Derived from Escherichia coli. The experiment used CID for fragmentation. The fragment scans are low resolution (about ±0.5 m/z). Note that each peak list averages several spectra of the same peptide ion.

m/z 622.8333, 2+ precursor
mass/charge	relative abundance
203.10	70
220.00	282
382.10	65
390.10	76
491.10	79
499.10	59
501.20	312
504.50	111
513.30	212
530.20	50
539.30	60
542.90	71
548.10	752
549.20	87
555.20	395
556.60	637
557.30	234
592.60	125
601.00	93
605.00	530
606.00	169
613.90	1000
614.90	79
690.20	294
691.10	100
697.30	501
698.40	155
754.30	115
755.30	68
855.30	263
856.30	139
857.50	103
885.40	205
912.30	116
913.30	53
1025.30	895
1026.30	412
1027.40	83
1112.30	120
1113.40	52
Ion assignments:
ion	m/z
y2+ +SN	220.00
y4+ +GI	390.10
y5+ +T	491.10
y6+ +G	548.10
y8+ +AA	690.20
b6+	555.20
b8+ +AA	697.30
b9+ +G	754.30
b10+ +T	855.30
b11+ +G	912.30
b12+ +I	1025.30
b12++	513.30
b13++ +S	556.60
y6-H2O+	530.20
y10-H2O+	885.40
parent-H2O++	613.90
y6+ M+1	549.20
y8+ M+1	691.10
b8+ M+1	698.40
b9+ M+1	755.30
b10+ M+1	856.30
b11+ M+1	913.30
b12+ M+1	1026.30
Likeliest peptide: KGGVNVAAGTGISN
How sure: confident
Elemental formula: C51H89N17O19 | Theoretical neutral mass: 1243.6521 Da | Protein: Pyruvate dehydrogenase E1 component (aceE, P0AFG8) | Position in protein: 46-59 | Taxon: Escherichia coli